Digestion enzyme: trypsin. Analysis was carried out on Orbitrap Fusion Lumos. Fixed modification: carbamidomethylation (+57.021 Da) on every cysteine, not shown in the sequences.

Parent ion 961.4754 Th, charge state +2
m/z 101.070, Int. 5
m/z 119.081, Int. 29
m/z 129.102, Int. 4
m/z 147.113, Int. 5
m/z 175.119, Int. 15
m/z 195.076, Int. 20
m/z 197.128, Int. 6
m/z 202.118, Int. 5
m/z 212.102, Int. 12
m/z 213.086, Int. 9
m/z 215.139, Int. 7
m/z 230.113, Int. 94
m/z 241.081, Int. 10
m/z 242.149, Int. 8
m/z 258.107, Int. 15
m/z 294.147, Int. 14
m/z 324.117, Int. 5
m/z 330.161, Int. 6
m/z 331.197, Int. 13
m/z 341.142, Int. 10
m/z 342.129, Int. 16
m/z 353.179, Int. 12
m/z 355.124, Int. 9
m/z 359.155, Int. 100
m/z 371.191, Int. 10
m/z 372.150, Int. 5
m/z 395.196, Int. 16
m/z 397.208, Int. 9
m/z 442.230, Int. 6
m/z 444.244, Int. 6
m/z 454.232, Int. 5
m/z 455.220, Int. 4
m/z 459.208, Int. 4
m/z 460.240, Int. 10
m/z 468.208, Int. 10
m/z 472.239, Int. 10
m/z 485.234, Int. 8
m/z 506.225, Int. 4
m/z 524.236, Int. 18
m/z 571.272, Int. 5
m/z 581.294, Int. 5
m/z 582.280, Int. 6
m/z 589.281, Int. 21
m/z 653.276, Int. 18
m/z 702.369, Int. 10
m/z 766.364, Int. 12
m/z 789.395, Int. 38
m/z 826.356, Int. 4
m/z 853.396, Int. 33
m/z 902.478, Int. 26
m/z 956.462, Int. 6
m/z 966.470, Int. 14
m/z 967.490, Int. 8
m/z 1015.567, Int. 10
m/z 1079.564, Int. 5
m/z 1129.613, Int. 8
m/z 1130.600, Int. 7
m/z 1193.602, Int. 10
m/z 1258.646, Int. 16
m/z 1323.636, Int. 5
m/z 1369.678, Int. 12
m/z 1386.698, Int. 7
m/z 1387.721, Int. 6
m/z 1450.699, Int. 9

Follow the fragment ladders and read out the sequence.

The neutral mass calculated from the precursor m/z 961.4754 and charge 2+ is 1920.936 Da.

Start at 19.018 (water plus a proton) and follow the y series from the C-terminus:
y1 147.113: +128.095 = K
y2 294.147: +147.034 = M(+15.99)
y3 395.196: +101.049 = T
y4 524.236: +129.040 = E
y5 653.276: +129.040 = E
y6 766.364: +113.088 = L/I
y7 853.396: +87.032 = S
y8 966.470: +113.074 = L/I
y9 1079.564: +113.094 = L/I
y10 1193.602: +114.038 = N
y12 1450.699: +257.097 = maybe A + W, or C(+57.02) + P, or E + Q; order not shown
Delta mass, final y ion to intact peptide (MH+): 471.24 = residues not identified by this step

From a start of one proton (1.007), the b ions read from the N-terminal end:
b2 230.113: +229.106 = maybe Q + T; order not shown
b3 359.155: +129.042 = E
b4 472.239: +113.084 = L/I
b? 956.462: +484.223 = residues not identified by this step

Putting the steps together: <gap 229.106>EL<gap 257.097>NLLSLEETM[Oxidation]K. This is not a full sequence. Leu and Ile weigh the same, so both are written L.

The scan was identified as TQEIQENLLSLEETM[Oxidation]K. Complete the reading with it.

229.106 Da is TQ, whose residues add up to 229.106.
257.097 Da is QE, whose residues add up to 257.101.
The whole peptide comes to 1920.935 Da, against 1920.936 measured.

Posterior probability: 99%
Ion assignments: 101.07: immonium Q, 129.10: y1-H2O, 147.11: y1, 202.12: a2, 212.10: b2-H2O, 213.09: b2-NH3, 230.11: b2, 242.15: int. IQ, 258.11: int. QE, 294.15: y2, 331.20: y3-CH4SO, 341.14: b3-H2O, 342.13: b3-NH3, 353.18: int. QEI-H2O, 359.16: b3, 371.19: int. QEI, 372.15: int. QEN, 395.20: y3, 444.24: a4, 454.23: b4-H2O, 459.21: int. SLEE, 460.24: y4-CH4SO, 472.24: b4, 485.23: int. IQEN, 506.23: y4-H2O, 524.24: y4, 582.28: b5-H2O, 589.28: y5-CH4SO, 653.28: y5, 702.37: y6-CH4SO, 766.36: y6, 789.40: y7-CH4SO, 826.36: b7-NH3, 853.40: y7, 902.48: y8-CH4SO, 956.46: b8, 966.47: y8, 1015.57: y9-CH4SO, 1079.56: y9, 1129.61: y10-CH4SO, 1193.60: y10, 1258.65: y11-CH4SO, 1386.70: y12-CH4SO, 1450.70: y12